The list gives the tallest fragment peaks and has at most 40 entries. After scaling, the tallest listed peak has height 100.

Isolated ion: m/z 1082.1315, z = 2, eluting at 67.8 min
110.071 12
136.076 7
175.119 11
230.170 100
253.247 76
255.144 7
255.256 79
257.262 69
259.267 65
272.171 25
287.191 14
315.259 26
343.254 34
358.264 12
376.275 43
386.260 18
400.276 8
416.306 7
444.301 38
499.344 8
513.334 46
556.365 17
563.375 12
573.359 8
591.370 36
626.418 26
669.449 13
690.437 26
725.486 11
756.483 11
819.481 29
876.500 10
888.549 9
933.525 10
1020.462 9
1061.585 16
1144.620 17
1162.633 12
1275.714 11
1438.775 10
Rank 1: (tmt)-LTFVEGGQTLYVLHK(tmt) (confidence 0.99)
Modifications: a TMT 6/10/11-plex tag on the N-terminus and a TMT 6/10/11-plex tag on K15
Chemical formula: C96[13C]8H165N21[15N]2O26
Calculated monoisotopic mass: 2162.2505 Da
Matched intensity: 57%
Bond coverage: 14 of 14
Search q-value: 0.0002
Fragment annotation: {"376.275": "y1", "513.334": "y2", "626.418": "y3", "725.486": "y4", "888.549": "y5", "343.254": "b1", "444.301": "b2", "591.370": "b3", "690.437": "b4", "819.481": "b5", "876.500": "b6", "933.525": "b7", "1061.585": "b8", "1162.633": "b9", "1275.714": "b10", "1438.775": "b11", "358.264": "y1-H2O", "573.359": "b3-H2O", "1144.620": "b9-H2O", "315.259": "a1", "416.306": "a2", "563.375": "a3", "110.071": "imm. H", "136.076": "imm. Y", "230.170": "whole tag"}

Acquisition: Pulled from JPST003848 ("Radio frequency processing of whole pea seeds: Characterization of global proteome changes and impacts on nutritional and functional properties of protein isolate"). Taxonomy: Lathyrus oleraceus subsp. oleraceus. Recorded for this sample: material: seed protein isolate. The peptides come from proteins digested with trypsin. Spectra from Q Exactive.